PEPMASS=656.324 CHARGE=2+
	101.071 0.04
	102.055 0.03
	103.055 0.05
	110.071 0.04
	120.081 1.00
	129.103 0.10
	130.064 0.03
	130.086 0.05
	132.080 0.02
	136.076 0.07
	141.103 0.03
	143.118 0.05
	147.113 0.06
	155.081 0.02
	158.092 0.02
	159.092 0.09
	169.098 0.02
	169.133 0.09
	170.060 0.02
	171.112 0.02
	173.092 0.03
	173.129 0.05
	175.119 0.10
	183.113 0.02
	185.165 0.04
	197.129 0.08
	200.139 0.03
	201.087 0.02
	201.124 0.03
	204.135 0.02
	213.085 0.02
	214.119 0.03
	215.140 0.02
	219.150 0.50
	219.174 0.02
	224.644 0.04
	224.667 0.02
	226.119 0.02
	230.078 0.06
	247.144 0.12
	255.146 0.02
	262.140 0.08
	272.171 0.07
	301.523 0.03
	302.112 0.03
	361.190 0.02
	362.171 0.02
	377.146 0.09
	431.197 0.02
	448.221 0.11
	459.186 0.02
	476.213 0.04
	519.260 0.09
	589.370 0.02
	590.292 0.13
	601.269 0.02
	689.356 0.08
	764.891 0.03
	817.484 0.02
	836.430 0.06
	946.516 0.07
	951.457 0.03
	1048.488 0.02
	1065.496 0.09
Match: FVNDFVAAWDK
Reliability: very high, 99%
Next best: none
Chemical formula: C63H86N14O17
Calculated monoisotopic mass: 1310.6295 Da
Protein match: Catalase-peroxidase (katG, A0ABY6IGL7)
Protein positions: 724-734
Protein's organism: Streptomyces peucetius
Measured neutral mass: 1310.633 Da
Order not shown by the fragments: F1-V2
Peak assignments: 120.081 imm(F), 219.150 a2, 590.292 y5, 247.144 b2, 448.221 y3, 129.103 y1-18, 519.260 y4, 1065.496 y9, 159.092 imm(W), 377.146 int(NDF), 262.140 y2, 689.356 y6, 147.113 y1, 836.430 y7, 230.078 int(ND), 143.118 int(VA-28), 130.086 y1-17, 476.213 b4, 302.112 int(WD), 214.119 int(VN), 951.457 y8, 361.190 b3, 171.112 int(VA), 431.197 y3-17, 459.186 b4-17, 362.171 int(DFV)

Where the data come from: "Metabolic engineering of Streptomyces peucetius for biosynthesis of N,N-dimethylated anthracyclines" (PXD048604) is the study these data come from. Sample: Streptomyces peucetius subsp. caesius. Protease for the digest: trypsin. Spectra from Q Exactive HF, fragmentation method HCD.